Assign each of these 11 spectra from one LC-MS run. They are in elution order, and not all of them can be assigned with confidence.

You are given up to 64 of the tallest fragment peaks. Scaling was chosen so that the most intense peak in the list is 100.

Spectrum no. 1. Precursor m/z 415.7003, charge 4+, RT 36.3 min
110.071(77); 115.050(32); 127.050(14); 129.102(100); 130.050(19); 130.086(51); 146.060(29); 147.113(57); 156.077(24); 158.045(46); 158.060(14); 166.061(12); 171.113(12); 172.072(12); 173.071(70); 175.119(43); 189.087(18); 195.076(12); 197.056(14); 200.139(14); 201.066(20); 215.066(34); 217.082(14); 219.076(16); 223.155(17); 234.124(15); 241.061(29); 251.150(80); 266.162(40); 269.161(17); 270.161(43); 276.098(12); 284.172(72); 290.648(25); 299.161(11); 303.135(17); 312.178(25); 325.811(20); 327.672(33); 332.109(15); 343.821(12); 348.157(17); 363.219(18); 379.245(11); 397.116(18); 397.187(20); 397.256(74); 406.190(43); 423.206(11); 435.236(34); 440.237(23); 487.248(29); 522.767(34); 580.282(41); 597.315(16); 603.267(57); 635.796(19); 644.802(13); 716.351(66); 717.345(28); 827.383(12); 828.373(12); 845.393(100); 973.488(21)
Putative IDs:
1) LGGGSEDAKEIM[Dioxidation]QHR: very likely
Theoretical neutral mass: 1658.7682 Da | Error: +2.3 ppm | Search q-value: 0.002 | Protein match: RAC-alpha serine/threonine-protein kinase (AKT1, P31749) | Neutral mass: 1658.772 Da | Order not fixed by the main ion series: L1-G2, G3-S5
Assignments: {"110.071": "imm(H)", "171.113": "b2", "172.072": "internal GGG", "175.119": "y1", "200.139": "a3", "312.178": "y2", "332.109": "internal SED", "440.237": "y3", "487.248": "y7^2", "522.767": "y8^2", "580.282": "y9^2", "603.267": "y4", "635.796": "y10-18^2", "644.802": "y10^2", "716.351": "y5", "827.383": "y6-18", "828.373": "y6-17", "845.393": "y6", "973.488": "y7"}

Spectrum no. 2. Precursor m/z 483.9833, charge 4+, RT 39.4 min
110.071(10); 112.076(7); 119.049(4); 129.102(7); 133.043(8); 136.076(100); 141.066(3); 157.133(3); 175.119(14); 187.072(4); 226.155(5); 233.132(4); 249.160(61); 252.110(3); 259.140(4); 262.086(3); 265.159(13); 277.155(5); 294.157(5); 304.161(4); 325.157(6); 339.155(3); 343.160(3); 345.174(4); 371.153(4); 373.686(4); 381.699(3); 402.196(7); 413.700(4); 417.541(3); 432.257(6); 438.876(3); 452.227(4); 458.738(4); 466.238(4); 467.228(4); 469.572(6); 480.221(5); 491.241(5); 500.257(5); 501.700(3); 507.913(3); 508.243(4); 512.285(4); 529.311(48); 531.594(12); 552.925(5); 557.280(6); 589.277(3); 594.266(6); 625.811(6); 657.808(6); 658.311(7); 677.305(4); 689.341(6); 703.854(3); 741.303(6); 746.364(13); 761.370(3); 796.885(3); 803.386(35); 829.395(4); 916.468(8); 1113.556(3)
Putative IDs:
1) YIADK[Formyl]HNM[Oxidation]LGGC[Carbamidomethyl]PKER: likely
2) [Formyl]-YIADKHNM[Oxidation]LGGC[Carbamidomethyl]PKER: long shot
Protein match: Glutathione S-transferase class-mu 26 kDa isozyme (P08515) | Neutral mass: 1931.904 Da
Assignments (first sequence): {"110.071": "imm(H)", "133.043": "imm(C(cam))", "136.076": "imm(Y)", "175.119": "y1", "187.072": "internal AD", "226.155": "internal PK", "249.160": "a2", "252.110": "internal HN", "262.086": "internal NM[Oxidation]", "265.159": "y4^2", "277.155": "b2", "294.157": "internal K[Formyl]H", "304.161": "y2", "343.160": "internal ADK[Formyl]", "345.174": "y5^2", "373.686": "y6^2", "402.196": "y7^2", "432.257": "y3", "438.876": "y11^3", "458.738": "y8^2", "480.221": "internal ADK[Formyl]H", "512.285": "y4-17", "529.311": "y4", "552.925": "y14^3", "557.280": "y10-64^2", "589.277": "y10^2", "625.811": "y11-64^2", "657.808": "y11^2", "658.311": "y11^2 isotope", "689.341": "y5", "746.364": "y6", "803.386": "y7", "916.468": "y8", "1113.556": "y10-64"}

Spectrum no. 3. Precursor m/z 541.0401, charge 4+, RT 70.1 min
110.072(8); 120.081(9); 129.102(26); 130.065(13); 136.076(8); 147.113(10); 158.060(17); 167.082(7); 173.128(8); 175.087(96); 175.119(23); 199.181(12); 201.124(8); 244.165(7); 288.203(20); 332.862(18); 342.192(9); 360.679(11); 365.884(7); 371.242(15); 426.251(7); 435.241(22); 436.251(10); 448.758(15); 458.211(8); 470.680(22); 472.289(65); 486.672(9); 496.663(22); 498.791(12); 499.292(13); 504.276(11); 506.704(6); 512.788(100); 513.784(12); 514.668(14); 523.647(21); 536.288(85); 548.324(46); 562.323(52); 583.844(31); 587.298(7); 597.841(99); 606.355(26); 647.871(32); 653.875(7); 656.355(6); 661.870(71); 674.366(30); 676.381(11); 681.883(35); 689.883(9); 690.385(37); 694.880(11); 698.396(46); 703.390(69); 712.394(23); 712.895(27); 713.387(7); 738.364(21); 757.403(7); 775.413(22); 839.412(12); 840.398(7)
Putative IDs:
1) VARELGRNQVAQTW[Oxidation]TM[Oxidation]LR: very likely
Theoretical neutral mass: 2160.1222 Da | Error: +4.2 ppm | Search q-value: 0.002 | Protein match: GATOR2 complex protein WDR24 (WDR24, Q96S15) | Neutral mass: 2160.131 Da | Order not fixed by the main ion series: V1-N8
Assignments: {"175.119": "y1", "288.203": "y2", "342.192": "b9^3", "360.679": "y5-18^2", "371.242": "y3-64", "435.241": "y3", "448.758": "b8^2", "472.289": "y4-64", "504.276": "b9-17^2", "512.788": "b9^2", "536.288": "y4", "562.323": "b10^2", "597.841": "b11^2", "661.870": "b12^2", "674.366": "y5-64", "703.390": "b13-18^2", "712.394": "b13^2", "712.895": "b13^2 isotope", "738.364": "y5", "775.413": "y6-64", "839.412": "y6"}

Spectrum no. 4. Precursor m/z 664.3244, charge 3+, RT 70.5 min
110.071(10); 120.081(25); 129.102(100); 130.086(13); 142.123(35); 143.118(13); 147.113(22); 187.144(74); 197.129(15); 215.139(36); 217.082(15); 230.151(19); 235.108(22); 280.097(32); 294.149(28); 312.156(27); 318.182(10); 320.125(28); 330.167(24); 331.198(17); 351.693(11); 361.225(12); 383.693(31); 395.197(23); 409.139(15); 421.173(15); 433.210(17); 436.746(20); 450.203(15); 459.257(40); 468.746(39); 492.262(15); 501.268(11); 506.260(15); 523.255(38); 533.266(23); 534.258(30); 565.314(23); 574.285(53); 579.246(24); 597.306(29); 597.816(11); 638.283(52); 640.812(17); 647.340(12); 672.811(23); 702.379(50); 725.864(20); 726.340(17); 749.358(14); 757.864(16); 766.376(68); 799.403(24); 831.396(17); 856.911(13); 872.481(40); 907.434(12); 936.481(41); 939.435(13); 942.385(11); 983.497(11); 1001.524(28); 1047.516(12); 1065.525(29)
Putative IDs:
1) ITDFGLC[Trioxidation]KEGIKDGATM[Oxidation]K: very likely
Theoretical neutral mass: 1989.9387 Da | Error: +6.3 ppm | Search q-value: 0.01 | Protein match: RAC-alpha serine/threonine-protein kinase (AKT1, P31749) | Neutral mass: 1989.951 Da | Order not fixed by the main ion series: C7-K8, G10-I11, G14-A15
Assignments: {"120.081": "imm(F)", "129.102": "y1-18", "130.086": "y1-17", "147.113": "y1", "187.144": "a2", "197.129": "b2-18", "215.139": "b2", "217.082": "internal TD", "230.151": "y2-64", "280.097": "internal C[Trioxidation]K", "294.149": "y2", "312.156": "b3-18", "318.182": "internal FGL", "320.125": "internal DFG", "330.167": "b3", "331.198": "y3-64", "351.693": "y7-64^2", "383.693": "y7^2", "395.197": "y3", "409.139": "internal C[Trioxidation]KE", "421.173": "internal TDFG", "433.210": "internal DFGL", "436.746": "y9-64^2", "450.203": "internal GLC[Trioxidation]K", "459.257": "y5-64", "468.746": "y9^2", "501.268": "y10-64^2", "506.260": "a5", "523.255": "y5", "533.266": "y10^2", "534.258": "b5", "574.285": "y6-64", "638.283": "y6", "640.812": "y12-64^2", "647.340": "b6", "672.811": "y12^2", "702.379": "y7-64", "725.864": "y14-64^2", "726.340": "b13-17^2", "749.358": "y7-17", "757.864": "y14^2", "766.376": "y7", "799.403": "y15-64^2", "831.396": "y15^2", "872.481": "y9-64", "907.434": "y17-64^2", "936.481": "y9", "939.435": "y17^2", "1001.524": "y10-64", "1047.516": "y10-18", "1065.525": "y10"}

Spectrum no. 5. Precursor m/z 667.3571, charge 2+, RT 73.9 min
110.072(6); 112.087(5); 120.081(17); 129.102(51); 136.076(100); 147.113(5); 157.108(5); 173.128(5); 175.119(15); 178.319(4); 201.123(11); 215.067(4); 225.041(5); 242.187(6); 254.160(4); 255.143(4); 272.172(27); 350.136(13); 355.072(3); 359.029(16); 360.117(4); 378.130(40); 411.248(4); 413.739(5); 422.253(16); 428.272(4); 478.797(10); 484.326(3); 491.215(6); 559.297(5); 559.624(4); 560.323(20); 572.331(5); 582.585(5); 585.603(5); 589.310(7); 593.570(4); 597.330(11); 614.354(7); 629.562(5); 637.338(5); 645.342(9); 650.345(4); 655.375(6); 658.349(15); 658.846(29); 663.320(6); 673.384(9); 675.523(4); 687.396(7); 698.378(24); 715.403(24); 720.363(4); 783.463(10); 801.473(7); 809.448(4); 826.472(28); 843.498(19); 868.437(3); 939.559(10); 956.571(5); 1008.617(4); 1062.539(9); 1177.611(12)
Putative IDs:
1) [Formyl]-GEYIKTWRPR: very likely
Theoretical neutral mass: 1332.6939 Da | Error: +4.3 ppm | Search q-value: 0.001 | Neutral mass: 1332.700 Da | Order not fixed by the main ion series: G1-E2
Assignments: {"112.087": "imm(R-17)", "136.076": "imm(Y)", "157.108": "y1-18", "175.119": "y1", "215.067": "b2", "242.187": "internal IK", "254.160": "y2-18", "255.143": "y2-17", "272.172": "y2", "350.136": "a3", "360.117": "b3-18", "378.130": "b3", "411.248": "y3-17", "413.739": "y6-17^2", "422.253": "y6^2", "428.272": "y3", "478.797": "y7^2", "491.215": "b4", "560.323": "y8^2", "572.331": "internal KTWR", "597.330": "y4-17", "614.354": "y4", "658.349": "precursor-18^2", "658.846": "precursor-17^2", "698.378": "y5-17", "715.403": "y5", "720.363": "b6", "826.472": "y6-17", "843.498": "y6", "939.559": "y7-17", "1062.539": "b8"}

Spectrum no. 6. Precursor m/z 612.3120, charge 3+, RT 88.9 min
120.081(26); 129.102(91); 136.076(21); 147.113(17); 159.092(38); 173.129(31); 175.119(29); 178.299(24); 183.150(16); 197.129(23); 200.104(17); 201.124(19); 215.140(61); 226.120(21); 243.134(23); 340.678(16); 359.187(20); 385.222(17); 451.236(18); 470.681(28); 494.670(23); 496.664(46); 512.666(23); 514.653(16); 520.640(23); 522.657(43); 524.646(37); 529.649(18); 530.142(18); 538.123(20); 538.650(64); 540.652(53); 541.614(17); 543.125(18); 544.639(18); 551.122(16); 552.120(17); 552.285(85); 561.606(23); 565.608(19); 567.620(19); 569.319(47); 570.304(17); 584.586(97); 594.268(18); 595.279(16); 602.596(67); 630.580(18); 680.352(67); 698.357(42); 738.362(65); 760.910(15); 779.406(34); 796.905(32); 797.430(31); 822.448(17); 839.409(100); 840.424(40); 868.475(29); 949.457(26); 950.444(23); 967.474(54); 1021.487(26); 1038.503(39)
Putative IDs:
1) ELGRNQVAQTWTM[Dioxidation]LR: very likely
Theoretical neutral mass: 1833.9156 Da | Error: -0.8 ppm | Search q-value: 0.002 | Protein match: GATOR2 complex protein WDR24 (WDR24, Q96S15) | Neutral mass: 1833.914 Da | Order not fixed by the main ion series: E1-L2, G3-N5, M13-L14
Assignments: {"159.092": "imm(W)", "175.119": "y1", "200.104": "internal AQ", "215.140": "a2", "226.120": "y3^2", "243.134": "b2", "340.678": "b6-18^2", "451.236": "y3", "552.285": "y4", "570.304": "b5", "680.352": "b6-18", "698.357": "b6", "738.362": "y5", "779.406": "b7-18", "796.905": "y13^2", "797.430": "b7", "839.409": "y6", "868.475": "b8", "949.457": "y7-18", "950.444": "y7-17", "967.474": "y7", "1021.487": "y8-17", "1038.503": "y8"}

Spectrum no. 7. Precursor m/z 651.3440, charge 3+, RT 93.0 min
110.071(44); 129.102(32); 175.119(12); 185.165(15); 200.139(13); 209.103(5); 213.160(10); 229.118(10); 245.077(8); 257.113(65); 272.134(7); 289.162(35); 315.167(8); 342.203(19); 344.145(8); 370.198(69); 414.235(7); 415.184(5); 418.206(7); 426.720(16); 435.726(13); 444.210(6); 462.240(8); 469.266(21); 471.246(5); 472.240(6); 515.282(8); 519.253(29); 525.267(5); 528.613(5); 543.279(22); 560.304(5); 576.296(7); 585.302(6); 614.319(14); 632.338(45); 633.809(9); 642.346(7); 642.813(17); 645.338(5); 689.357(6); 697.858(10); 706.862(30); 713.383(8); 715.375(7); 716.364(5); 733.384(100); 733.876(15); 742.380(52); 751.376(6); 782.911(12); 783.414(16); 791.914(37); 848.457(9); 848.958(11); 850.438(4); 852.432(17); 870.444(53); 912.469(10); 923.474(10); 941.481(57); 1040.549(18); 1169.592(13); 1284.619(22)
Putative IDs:
1) [Formyl]-EVIVAKDEVAHTLTENR: very likely
Theoretical neutral mass: 1951.0011 Da | Error: +4.7 ppm | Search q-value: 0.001 | Protein match: RAC-alpha serine/threonine-protein kinase (AKT1, P31749) | Neutral mass: 1951.010 Da | Order not fixed by the main ion series: E1-V2
Assignments: {"110.071": "imm(H)", "175.119": "y1", "185.165": "internal VI-28", "200.139": "internal AK", "209.103": "internal AH", "213.160": "internal VI", "229.118": "a2", "245.077": "internal DE", "257.113": "b2", "272.134": "y2-17", "289.162": "y2", "315.167": "internal AKD", "342.203": "a3", "344.145": "internal DEV", "370.198": "b3", "414.235": "internal VAKD", "415.184": "internal DEVA", "418.206": "y3", "426.720": "y7-18^2", "435.726": "y7^2", "444.210": "internal AKDE", "462.240": "y8-18^2", "469.266": "b4", "471.246": "y8^2", "472.240": "internal KDEV", "519.253": "y4", "576.296": "y10-18^2", "585.302": "y10^2", "632.338": "y5", "633.809": "y11-18^2", "642.813": "y11^2", "645.338": "precursor-18^3", "697.858": "y12-18^2", "706.862": "y12^2", "715.375": "y6-18", "716.364": "y6-17", "733.384": "y6", "742.380": "y13^2", "782.911": "y14-18^2", "783.414": "y14-18^2 isotope", "791.914": "y14^2", "848.457": "y15^2", "848.958": "y15^2 isotope", "852.432": "y7-18", "870.444": "y7", "912.469": "b8", "923.474": "y8-18", "941.481": "y8", "1040.549": "y9", "1169.592": "y10", "1284.619": "y11"}

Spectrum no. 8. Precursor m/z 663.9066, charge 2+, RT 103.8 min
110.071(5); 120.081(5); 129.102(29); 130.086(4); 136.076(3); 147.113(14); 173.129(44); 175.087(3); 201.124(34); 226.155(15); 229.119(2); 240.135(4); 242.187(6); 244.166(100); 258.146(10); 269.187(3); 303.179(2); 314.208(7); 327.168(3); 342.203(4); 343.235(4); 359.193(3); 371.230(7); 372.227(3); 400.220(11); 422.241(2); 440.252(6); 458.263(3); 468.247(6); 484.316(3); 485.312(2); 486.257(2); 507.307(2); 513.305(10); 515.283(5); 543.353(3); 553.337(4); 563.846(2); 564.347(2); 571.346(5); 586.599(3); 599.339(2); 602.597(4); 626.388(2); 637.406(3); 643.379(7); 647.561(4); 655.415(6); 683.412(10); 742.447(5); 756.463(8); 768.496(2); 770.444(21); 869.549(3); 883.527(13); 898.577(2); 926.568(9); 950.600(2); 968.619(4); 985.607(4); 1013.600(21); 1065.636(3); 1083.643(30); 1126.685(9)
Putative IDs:
1) SLLSGLLKK[Formyl]DPK: very likely
Theoretical neutral mass: 1325.7919 Da | Error: +5.1 ppm | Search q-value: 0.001 | Protein match: RAC-alpha serine/threonine-protein kinase (AKT1, P31749) | Neutral mass: 1325.799 Da | Order not fixed by the main ion series: S1-L2
Assignments: {"129.102": "y1-18", "130.086": "y1-17", "147.113": "y1", "173.129": "a2", "201.124": "b2", "226.155": "y2-18", "240.135": "internal LSG-18", "242.187": "internal LK", "244.166": "y2", "258.146": "internal LSG", "314.208": "b3", "359.193": "y3", "371.230": "internal LLSG", "400.220": "internal KK[Formyl]D", "440.252": "b5-18", "458.263": "b5", "507.307": "y9^2", "513.305": "internal LKK[Formyl]D", "515.283": "y4", "543.353": "a6", "553.337": "b6-18", "563.846": "y10^2", "564.347": "y10^2 isotope", "571.346": "b6", "643.379": "y5", "756.463": "y6", "869.549": "y7", "926.568": "y8", "950.600": "b9-18", "968.619": "b9", "1013.600": "y9", "1065.636": "b10-18", "1083.643": "b10", "1126.685": "y10"}

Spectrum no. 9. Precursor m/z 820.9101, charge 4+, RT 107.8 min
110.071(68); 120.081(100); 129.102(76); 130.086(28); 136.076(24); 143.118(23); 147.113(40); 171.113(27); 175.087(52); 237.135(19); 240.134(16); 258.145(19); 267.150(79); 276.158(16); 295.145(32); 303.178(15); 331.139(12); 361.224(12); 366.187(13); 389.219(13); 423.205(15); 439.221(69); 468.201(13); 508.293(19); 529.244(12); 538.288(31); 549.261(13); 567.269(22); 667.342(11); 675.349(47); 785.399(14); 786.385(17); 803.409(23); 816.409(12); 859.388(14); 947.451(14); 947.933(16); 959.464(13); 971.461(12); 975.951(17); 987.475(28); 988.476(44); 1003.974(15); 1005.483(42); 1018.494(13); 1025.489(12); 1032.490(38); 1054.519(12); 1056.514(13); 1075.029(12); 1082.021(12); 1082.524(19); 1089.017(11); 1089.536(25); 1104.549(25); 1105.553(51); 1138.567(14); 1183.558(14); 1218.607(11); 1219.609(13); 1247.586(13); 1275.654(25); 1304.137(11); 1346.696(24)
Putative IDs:
1) LGGGSEDAKEIM[Oxidation]QHRFFAGIVW[Dioxidation]QHVYEK: long shot
Neutral mass: 3279.611 Da
Assignments: {"110.071": "imm(H)", "120.081": "imm(F)", "129.102": "y1-18", "130.086": "y1-17", "136.076": "imm(Y)", "143.118": "a2", "147.113": "y1", "171.113": "b2", "237.135": "internal HV", "258.145": "y2-18", "267.150": "b4-18", "276.158": "y2", "295.145": "internal FF", "389.219": "internal FAGI", "423.205": "internal FFAG", "439.221": "y3", "529.244": "internal HVYE", "538.288": "y4", "675.349": "y5", "785.399": "y6-18", "786.385": "y6-17", "803.409": "y6", "816.409": "precursor-18^4", "987.475": "b18-17^2", "1018.494": "y25^3", "1056.514": "y27^3"}

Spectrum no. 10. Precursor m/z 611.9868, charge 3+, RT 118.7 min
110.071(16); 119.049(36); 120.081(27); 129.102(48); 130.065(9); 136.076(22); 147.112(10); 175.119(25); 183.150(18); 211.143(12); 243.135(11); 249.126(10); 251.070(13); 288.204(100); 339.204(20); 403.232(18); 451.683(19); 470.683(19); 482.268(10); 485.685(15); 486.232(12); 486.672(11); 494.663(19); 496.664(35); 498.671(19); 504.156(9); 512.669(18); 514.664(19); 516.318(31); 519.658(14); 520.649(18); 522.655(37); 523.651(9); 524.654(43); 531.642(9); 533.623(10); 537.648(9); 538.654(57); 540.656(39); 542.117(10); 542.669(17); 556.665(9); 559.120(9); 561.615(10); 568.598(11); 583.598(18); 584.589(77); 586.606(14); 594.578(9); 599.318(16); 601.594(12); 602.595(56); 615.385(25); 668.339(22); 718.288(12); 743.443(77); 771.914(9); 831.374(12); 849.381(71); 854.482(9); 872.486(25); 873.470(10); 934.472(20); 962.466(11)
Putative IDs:
1) ERAEISM[Dioxidation]LEGAVLDIR: very likely
Theoretical neutral mass: 1832.9302 Da | Error: +4.6 ppm | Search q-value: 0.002 | Protein match: Glutathione S-transferase class-mu 26 kDa isozyme (P08515) | Neutral mass: 1832.939 Da | Order not fixed by the main ion series: E1-E4, S6-M7, G10-A11
Assignments: {"175.119": "y1", "288.204": "y2", "403.232": "y3", "486.232": "b4", "516.318": "y4", "599.318": "b5", "615.385": "y5", "668.339": "b6-18", "743.443": "y7", "831.374": "b7-18", "849.381": "b7", "854.482": "y8-18", "872.486": "y8", "934.472": "a8", "962.466": "b8"}

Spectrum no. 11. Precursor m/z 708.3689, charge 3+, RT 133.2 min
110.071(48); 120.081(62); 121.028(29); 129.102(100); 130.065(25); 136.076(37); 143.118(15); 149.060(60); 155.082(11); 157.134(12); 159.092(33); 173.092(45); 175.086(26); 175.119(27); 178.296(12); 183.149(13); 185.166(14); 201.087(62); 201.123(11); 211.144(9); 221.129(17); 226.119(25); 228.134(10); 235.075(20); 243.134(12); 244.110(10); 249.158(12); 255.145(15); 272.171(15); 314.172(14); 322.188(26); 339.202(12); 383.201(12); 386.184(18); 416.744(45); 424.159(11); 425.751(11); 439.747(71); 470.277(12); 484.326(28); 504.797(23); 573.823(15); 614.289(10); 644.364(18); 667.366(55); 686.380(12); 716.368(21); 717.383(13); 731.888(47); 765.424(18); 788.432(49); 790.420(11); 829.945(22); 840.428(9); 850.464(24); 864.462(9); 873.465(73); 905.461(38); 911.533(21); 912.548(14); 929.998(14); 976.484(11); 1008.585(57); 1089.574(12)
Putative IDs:
1) AEISM[Oxidation]LEGAVLDIRYGVS[Formyl]R: long shot
Neutral mass: 2122.085 Da
Assignments: {"136.076": "imm(Y)", "173.092": "a2", "175.119": "y1", "201.087": "b2", "228.134": "internal GAV", "314.172": "b3", "383.201": "y6^2", "439.747": "y7^2", "667.366": "y12^2", "731.888": "y13^2", "788.432": "y14^2", "873.465": "y16-64^2", "905.461": "y16^2", "976.484": "y8-17", "1089.574": "y9-17"}

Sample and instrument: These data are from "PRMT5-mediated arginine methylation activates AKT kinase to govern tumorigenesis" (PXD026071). Material from Homo sapiens was analysed. The study asks whether arginine methylation directly regulates AKT kinase activity and identifies PRMT5-mediated symmetric dimethylation of AKT1 at R391. For mass spectrometry, HA-AKT1 was expressed in HEK293T cells, immunoprecipitated, gel-purified and digested to map the methylation site. HA-AKT1 immunoprecipitated from transfected HEK293T cells, SDS-PAGE band excised, trypsin digested; EASY nLC 1200, C18 50 cm column, 180 min gradient; Orbitrap Fusion Lumos DDA with HCD; MaxQuant search. Conditions of this sample: strain: HEK293T; material: cells; genotype: HA-AKT1 overexpression; time: 48 h post transfection; extract: HA immunoprecipitation, AKT1 gel band. The protease used was trypsin. Peptides were fragmented with HCD and the spectra were recorded on Orbitrap Fusion Lumos.